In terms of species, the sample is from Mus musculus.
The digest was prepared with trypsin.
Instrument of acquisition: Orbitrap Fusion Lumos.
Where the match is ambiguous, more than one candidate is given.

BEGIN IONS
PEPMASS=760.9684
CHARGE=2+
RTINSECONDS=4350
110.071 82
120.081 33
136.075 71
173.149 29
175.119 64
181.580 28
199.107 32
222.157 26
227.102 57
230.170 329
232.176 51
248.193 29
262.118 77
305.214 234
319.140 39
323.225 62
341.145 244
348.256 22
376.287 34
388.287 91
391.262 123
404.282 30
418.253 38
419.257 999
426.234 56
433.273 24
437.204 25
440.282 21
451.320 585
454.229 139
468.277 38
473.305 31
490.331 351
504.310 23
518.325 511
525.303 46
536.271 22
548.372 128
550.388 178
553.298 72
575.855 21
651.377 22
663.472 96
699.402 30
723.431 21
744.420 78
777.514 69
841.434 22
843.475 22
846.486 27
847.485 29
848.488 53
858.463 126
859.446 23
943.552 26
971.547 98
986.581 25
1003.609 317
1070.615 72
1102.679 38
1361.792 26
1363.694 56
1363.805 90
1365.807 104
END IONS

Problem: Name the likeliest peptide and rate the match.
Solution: [TMTpro]-NVPENLVK[TMTpro] 99%

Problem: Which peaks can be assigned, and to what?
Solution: 199.107 = int. PE-28, 227.102 = int. PE, 305.214 = whole tag, 341.145 = int. PEN, 391.262 = a1, 419.257 = b1, 451.320 = y1, 454.229 = int. PENL, 490.331 = a2, 518.325 = b2, 550.388 = y2, 553.298 = int. PENLV, 663.472 = y3, 744.420 = b4, 777.514 = y4, 841.434 = b5-17, 858.463 = b5, 943.552 = a6, 971.547 = b6, 986.581 = y6-17, 1003.609 = y6, 1070.615 = b7, 1102.679 = y7